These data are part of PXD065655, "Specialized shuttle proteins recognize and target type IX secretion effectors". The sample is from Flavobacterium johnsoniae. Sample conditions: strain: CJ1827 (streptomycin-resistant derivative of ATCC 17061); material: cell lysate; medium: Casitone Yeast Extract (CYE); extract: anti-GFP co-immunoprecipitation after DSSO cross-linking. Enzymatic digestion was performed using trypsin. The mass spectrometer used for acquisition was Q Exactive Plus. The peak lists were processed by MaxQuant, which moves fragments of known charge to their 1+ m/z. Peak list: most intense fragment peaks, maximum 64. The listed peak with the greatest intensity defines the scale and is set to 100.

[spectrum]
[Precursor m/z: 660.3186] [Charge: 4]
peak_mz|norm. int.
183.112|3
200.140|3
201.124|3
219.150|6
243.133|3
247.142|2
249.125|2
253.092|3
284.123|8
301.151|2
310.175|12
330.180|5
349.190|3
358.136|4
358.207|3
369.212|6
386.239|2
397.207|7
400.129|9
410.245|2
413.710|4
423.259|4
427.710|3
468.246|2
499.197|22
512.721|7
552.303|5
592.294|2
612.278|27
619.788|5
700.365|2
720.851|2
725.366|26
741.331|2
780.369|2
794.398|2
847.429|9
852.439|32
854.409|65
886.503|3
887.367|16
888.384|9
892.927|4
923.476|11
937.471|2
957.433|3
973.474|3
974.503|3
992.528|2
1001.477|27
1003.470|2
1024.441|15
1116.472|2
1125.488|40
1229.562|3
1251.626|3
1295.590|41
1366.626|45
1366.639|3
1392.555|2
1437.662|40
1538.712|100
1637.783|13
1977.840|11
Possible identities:
#1 DHM(ox)VLLEFVTAAGITHGM(diox)DELYK (prob. 85%)
#2 something unlisted (prob. 15%)
Calculated mass: 2637.2455 Da; Cleavages seen: 18 of 22; Organism: Aequorea victoria; Residues the ladder does not order: D1-H2, G17-D19, Y22-K23
Marked peaks: [(183.112, "int(VT-18)"), (201.124, "int(VT)"), (219.150, "int(FV-28)"), (243.133, "int(LE)"), (247.142, "int(FV)"), (253.092, "b2"), (301.151, "int(TAAG)"), (310.175, "y2"), (400.129, "b3"), (423.259, "y3"), (427.710, "b7^2"), (499.197, "b4"), (512.721, "y8^2"), (552.303, "y4"), (592.294, "b10-18^2"), (612.278, "b5"), (619.788, "y10^2"), (725.366, "b6"), (854.409, "b7"), (887.367, "y7"), (892.927, "y16^2"), (937.471, "b8-64"), (957.433, "y17^2"), (973.474, "a8"), (1001.477, "b8"), (1024.441, "y8"), (1125.488, "y9"), (1295.590, "y11"), (1366.626, "y12"), (1437.662, "y13"), (1538.712, "y14"), (1637.783, "y15")]